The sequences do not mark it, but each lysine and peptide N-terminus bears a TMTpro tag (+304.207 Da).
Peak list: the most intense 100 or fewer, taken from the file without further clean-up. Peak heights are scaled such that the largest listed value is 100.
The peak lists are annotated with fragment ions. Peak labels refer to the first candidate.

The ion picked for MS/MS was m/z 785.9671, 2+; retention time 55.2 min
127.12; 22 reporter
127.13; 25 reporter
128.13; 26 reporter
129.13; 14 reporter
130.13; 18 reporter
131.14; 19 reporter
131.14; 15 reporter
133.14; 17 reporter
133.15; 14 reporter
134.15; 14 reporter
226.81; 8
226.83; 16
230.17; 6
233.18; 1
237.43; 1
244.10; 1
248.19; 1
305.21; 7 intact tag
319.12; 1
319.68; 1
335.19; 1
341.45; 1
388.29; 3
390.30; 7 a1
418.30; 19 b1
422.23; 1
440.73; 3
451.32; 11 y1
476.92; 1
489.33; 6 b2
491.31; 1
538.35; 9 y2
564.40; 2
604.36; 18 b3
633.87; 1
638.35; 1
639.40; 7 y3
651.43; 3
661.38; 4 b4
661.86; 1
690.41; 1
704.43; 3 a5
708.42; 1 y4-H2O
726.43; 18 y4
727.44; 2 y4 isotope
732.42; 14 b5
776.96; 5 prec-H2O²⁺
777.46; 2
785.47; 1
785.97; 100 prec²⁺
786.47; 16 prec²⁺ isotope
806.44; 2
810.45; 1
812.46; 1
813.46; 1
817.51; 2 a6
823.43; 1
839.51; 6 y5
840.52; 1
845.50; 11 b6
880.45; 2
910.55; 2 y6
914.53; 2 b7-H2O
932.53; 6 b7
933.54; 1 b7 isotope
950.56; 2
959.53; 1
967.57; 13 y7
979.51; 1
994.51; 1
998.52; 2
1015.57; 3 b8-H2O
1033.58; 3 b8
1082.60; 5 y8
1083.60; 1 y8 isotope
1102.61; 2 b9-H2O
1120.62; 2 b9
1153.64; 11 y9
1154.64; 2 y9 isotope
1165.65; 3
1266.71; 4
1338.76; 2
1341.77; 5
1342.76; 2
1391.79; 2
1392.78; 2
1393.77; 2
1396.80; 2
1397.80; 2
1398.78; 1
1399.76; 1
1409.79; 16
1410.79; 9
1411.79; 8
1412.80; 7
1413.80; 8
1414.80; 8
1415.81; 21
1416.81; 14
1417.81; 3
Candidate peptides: {"IAN(+0.98)GAISTSK": "almost certain, 99%"}
PTMs: deamidation on N3; Elemental formula: C56[13C]14H121N13[15N]4O22; Calculated mass: 1569.9223 Da; Precursor mass error: -1.7 ppm; Share of listed intensity explained: 72%; Protein match: Cell wall surface anchor family protein (Bd2872, Q6MJA9); Position in protein: 332-341; Species: Bdellovibrio bacteriovorus; Precursor neutral mass: 1569.920 Da; Stretches of unproven order: none

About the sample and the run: The proteins were cleaved with trypsin. Instrument | Orbitrap Fusion Lumos.